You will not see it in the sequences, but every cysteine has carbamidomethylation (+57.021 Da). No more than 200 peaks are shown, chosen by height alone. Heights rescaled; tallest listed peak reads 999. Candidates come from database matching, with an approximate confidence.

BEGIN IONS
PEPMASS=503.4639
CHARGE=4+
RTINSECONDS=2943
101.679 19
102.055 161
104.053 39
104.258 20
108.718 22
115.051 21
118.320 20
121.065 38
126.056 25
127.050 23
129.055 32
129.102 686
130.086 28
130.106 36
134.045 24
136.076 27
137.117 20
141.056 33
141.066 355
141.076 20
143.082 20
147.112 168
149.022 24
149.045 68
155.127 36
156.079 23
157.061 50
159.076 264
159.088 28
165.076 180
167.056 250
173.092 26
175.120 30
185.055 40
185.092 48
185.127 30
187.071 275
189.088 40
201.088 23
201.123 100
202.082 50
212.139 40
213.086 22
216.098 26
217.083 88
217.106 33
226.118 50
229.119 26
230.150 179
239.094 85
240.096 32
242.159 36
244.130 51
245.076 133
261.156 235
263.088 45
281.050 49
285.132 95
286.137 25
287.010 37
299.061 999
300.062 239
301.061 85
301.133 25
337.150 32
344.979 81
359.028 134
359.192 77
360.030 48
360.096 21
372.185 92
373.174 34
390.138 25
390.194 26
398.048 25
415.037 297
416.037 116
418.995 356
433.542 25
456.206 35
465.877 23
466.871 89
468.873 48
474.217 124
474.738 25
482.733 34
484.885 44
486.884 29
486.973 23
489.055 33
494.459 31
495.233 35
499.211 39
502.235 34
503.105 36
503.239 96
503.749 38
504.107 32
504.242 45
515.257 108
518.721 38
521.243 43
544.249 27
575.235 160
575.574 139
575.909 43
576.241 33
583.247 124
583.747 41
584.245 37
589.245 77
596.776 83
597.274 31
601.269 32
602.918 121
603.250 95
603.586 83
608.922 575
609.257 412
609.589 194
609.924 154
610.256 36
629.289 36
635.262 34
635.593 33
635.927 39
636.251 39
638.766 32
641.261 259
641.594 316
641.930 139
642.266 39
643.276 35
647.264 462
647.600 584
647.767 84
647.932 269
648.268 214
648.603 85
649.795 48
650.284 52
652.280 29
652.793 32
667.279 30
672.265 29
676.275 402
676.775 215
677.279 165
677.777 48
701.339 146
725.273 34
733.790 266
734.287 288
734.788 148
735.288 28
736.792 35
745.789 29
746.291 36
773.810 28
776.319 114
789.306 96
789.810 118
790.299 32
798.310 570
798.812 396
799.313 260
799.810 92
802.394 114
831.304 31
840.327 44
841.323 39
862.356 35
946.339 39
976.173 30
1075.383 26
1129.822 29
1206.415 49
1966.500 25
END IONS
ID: ADTKEDGEERDDEMENK
Estimated probability: 0.99
PTMs: none
Chemical formula: C77H123N23O38S
Mass error: +7.2 ppm
Intensity explained: 51%
Taxon: Homo sapiens
Precursor neutral mass: 2009.826 Da
Stretches of unproven order: G7-E8, R10-D12
Marked peaks:
y(1)-H2O 129.102
y(16)^3 13C 647.600
y(15)^3 608.922
y(13)^2 798.310
y(16)^3 647.264
y(15)^3 13C 609.257
y(11)^2 676.275
y(13)^2 13C 798.812
y(12)^2 13C 734.287
b(2) 187.071
y(16)^3 13C2 647.932
y(12)^2 733.790
a(2) 159.076
y(13)^2 13C2 799.313
y(2) 261.156
y(11)^2 13C 676.775
y(16)^3 13C3 648.268
y(15)^3 13C2 609.589
y(1) 147.112
y(11)^2 13C2 677.279
imm(E) 102.055
y(14)^3 575.235
y(15)^3 13C3 609.924
y(12)^2 13C2 734.788
y(14)^3 13C 575.574
y(9)^2 583.247
internal DTKE 474.217
y(13)-H2O^2 13C 789.810
y(13)-H2O^2 789.306
y(13)^2 13C3 799.810
y(3)-H2O 372.185
internal TKE 359.192
y(5) 650.284
y(2)-NH3 244.130
y(11)^2 13C3 677.777
y(4) 521.243
y(14)^3 13C2 575.909
y(9)^2 13C 583.747
imm(M) 104.053
y(8)^2 518.721
y(9)^2 13C2 584.245
b(13)^2 13C 746.291
y(1)-H2O 13C 130.106
b(13)-H2O^2 736.792
y(14)^2 862.356
y(12)-NH3^2 725.273
y(3)-NH3 373.174
y(14)^3 13C3 576.241
y(10)-H2O^2 638.766
b(13)^2 745.789
b(12)-H2O^2 672.265
y(1)-NH3 130.086
y(12)^2 13C3 735.288
y(3) 390.194

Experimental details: In terms of species, the sample is from Homo sapiens. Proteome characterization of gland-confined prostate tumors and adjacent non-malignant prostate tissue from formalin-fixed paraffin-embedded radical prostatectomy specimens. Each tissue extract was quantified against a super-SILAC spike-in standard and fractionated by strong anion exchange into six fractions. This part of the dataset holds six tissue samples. Enzymatic digestion was performed using trypsin. Ions fragmented via HCD.